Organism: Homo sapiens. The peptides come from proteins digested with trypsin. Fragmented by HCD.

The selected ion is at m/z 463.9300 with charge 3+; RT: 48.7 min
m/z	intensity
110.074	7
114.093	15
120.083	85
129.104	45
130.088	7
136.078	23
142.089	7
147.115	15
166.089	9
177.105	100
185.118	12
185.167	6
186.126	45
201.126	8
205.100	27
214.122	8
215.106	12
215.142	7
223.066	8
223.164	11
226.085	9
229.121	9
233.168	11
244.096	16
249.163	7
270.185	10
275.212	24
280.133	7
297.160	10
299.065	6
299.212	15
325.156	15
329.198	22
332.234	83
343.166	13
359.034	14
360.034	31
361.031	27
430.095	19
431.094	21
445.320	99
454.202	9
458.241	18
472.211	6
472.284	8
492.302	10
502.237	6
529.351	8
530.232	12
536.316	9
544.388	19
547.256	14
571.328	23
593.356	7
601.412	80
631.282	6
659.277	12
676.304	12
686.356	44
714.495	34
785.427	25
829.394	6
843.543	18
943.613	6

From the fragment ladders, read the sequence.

Precursor: m/z 463.9300; charge: 3+; neutral mass: 1388.768 Da.

For the y series, read from the C-terminus and start from water plus a proton (19.018):
y1 147.115: +128.097 = K
y2 275.212: +128.097 = K
y3 332.234: +57.022 = G
y4 445.320: +113.086 = L/I
y5 544.388: +99.068 = V
y6 601.412: +57.024 = G
y7 714.495: +113.083 = L/I
y8 843.543: +129.048 = E
What is left from the last y ion to MH+: 546.23 = an open gap

b series, read from the N-terminus, starting from a proton (1.007):
b2 205.100: +204.093 = a gap that fits F + G (order open)
b(n) 547.256: +342.156 = an open gap
b(n) 676.304: +129.048 = E

Combined: [204.093 Da][342.156 Da]ELGVLGKK. These steps give only the mass of each gap. Read L as L or I.

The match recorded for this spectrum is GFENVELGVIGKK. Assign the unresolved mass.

204.093: GF, 204.090 by calculation
342.156: ENV, 342.154 by calculation
Calculated mass 1388.766 Da; observed 1388.768 Da.

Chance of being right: 0.99
Fragment annotation: 177.105 [a_2], 445.320 [y_4], 120.083 [F immonium], 332.234 [y_3], 601.412 [y_6], 186.126 [internal-GK], 129.104 [y_1-18], 714.495 [y_7], 205.100 [b_2], 275.212 [y_2], 544.388 [y_5], 843.543 [y_8], 244.096 [internal-EN], 325.156 [internal-ENV-18], 299.212 [internal-IGK], 147.115 [y_1], 547.256 [b_5], 343.166 [internal-ENV], 659.277 [b_6-17], 530.232 [b_5-17], 676.304 [b_6], 223.164 [y_4(2+)], 270.185 [internal-LGV], 226.085 [internal-EN-18], 229.121 [internal-VE], 214.122 [internal-NV], 201.126 [internal-VE-28], 593.356 [y_11(2+)], 130.088 [y_1-17], 472.211 [internal-ENVE]